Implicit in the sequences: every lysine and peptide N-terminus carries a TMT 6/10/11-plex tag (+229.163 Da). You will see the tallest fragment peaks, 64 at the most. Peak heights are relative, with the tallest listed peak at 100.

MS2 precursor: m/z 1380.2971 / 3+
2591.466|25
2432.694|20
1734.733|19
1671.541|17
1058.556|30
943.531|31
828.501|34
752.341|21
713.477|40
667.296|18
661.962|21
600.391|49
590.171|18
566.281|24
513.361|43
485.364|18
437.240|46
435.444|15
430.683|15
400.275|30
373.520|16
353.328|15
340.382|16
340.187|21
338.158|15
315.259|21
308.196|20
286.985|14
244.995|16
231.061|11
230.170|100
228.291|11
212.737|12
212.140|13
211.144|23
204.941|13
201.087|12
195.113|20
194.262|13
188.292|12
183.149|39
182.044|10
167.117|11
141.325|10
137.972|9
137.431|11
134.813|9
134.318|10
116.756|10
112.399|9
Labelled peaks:
  230.170 whole tag
  600.391 b4
  437.240 int PPLE
  513.361 b3
  713.477 b5
  828.501 b6
  943.531 b7
  400.275 b2
  1058.556 b8
  566.281 int PPLEE
  340.187 int PLE
  315.259 a1
  308.196 int PPL
  485.364 a3
Likeliest peptide: LGLSIDDDATEADADM(+15.99)PPLEEADADAEGSKMEEVD (speculative); LGLSIDDDATEADADMPPLEEADADAEGSKM(+15.99)EEVD (speculative)
The peaks do not settle the modification site.

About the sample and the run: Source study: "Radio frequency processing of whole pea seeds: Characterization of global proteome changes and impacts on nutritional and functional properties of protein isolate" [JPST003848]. The sample was sourced from Lathyrus oleraceus subsp. oleraceus. The digestion used trypsin. These are HCD spectra acquired on Q Exactive.